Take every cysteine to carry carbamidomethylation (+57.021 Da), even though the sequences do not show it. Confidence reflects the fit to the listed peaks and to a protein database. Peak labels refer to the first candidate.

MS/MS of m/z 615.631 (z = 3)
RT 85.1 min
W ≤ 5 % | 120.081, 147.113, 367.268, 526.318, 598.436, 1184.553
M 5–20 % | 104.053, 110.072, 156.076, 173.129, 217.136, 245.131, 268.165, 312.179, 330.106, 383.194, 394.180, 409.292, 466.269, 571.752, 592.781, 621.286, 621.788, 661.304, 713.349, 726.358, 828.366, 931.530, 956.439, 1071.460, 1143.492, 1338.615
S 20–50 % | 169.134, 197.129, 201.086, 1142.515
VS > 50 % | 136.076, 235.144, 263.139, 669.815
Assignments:
  156.076 y1 +H
  312.179 y2 +R
  713.349 y5 +QCI
  828.366 y6 +D
  956.439 y7 +Q
  1071.460 y8 +D
  1142.515 y9 +A
  571.752 y9^2+
  621.286 y10^2+ +V
  1338.615 y11 +P
  669.815 y11^2+
  726.358 y12^2+ +L
  263.139 b2 +YV
  394.180 b3 +M
  661.304 y11-17^2+
  245.131 b2-18
  235.144 a2
  169.134 int(PV-28)
  197.129 int(PV)
  268.165 int(PVA)
  383.194 int(PVAD)
  104.053 imm(M)
  110.072 imm(H)
  136.076 imm(Y)
  621.788 y10^2+ isotope
Leading candidate: YVMLPVADQDQCIRH
Reliability: very strong
Calculated monoisotopic mass: 1843.8709 Da; Cleavages seen: 11 of 14; Protein match: Haptoglobin (HP, P00738); Organism: Homo sapiens; Order not fixed by the main ion series: Y1-V2, Q11-I13

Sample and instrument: The sample comes from Homo sapiens. Recorded for this sample: method: Q Exactive, LC-MS/MS. Dissociation method: HCD.